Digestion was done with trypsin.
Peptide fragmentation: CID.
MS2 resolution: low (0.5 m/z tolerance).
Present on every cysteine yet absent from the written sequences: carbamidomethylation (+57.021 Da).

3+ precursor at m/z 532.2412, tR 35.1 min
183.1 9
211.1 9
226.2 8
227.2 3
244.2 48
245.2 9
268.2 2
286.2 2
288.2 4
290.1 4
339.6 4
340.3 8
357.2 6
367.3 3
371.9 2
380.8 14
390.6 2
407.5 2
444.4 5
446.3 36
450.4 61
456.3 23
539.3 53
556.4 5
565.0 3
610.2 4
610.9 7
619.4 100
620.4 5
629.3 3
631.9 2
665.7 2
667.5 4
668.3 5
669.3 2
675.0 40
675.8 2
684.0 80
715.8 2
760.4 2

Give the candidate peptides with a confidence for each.
EVECSVMGHNHAPK 0.99

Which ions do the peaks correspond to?
211.1 -> b2-H2O, 226.2 -> y2-H2O, 244.2 -> y2, 340.3 -> b3-H2O, 380.8 -> y7++, 446.3 -> y8++, 456.3 -> y12+++, 539.3 -> y10++, 619.4 -> y11++, 675.0 -> y12-H2O++, 684.0 -> y12++, 760.4 -> y7

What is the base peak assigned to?
The signal at m/z 619.4 is annotated y11++: the last 11 residues (CSVMGHNHAPK), charge 2+.